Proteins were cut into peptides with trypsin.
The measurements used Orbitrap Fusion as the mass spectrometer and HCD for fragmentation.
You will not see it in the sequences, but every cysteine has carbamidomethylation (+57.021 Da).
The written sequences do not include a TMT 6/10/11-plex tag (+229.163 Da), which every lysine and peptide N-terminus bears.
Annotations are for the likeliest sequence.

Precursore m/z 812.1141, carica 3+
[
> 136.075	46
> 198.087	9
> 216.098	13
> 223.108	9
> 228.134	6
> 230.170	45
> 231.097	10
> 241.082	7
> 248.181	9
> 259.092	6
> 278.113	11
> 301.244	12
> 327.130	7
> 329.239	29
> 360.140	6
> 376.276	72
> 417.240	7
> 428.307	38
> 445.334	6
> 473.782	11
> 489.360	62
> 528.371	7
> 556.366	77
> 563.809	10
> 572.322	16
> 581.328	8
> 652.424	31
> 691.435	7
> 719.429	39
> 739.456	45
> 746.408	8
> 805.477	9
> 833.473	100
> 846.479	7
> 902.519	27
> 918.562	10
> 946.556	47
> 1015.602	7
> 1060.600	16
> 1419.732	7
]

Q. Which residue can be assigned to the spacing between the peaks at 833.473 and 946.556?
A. Observed difference: 113.083. Matching residue: leucine or isoleucine (L/I). Residue mass: 113.084.

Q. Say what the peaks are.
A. 136.075: immonium Y; 198.087: internal NT-H2O; 216.098: internal NT; 228.134: internal VQ; 230.170: intact tag; 231.097: internal TE; 241.082: internal EE-H2O; 259.092: internal EE; 278.113: internal YN; 301.244: a1; 329.239: b1; 360.140: internal TEE; 376.276: y1; 428.307: b2; 489.360: y2; 528.371: a3; 556.366: b3; 652.424: y3; 691.435: a4; 719.429: b4; 739.456: y4; 805.477: a5; 833.473: b5; 902.519: y5; 918.562: a6; 946.556: b6; 1015.602: y6; 1060.600: b7; 1419.732: b10

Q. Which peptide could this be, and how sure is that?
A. VVQYNINTEELYSYLK - very high

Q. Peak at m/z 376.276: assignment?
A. m/z 376.276 is identified as y1, representing the last residue (K), charge 1+.

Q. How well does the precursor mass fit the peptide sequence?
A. The calculated m/z comes out at 812.1139, for an error of +0.3 ppm.

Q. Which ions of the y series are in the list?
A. y1, y2, y3, y4, y5 and y6.

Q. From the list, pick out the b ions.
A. b1, b2, b3, b4, b5, b6, b7 and b10.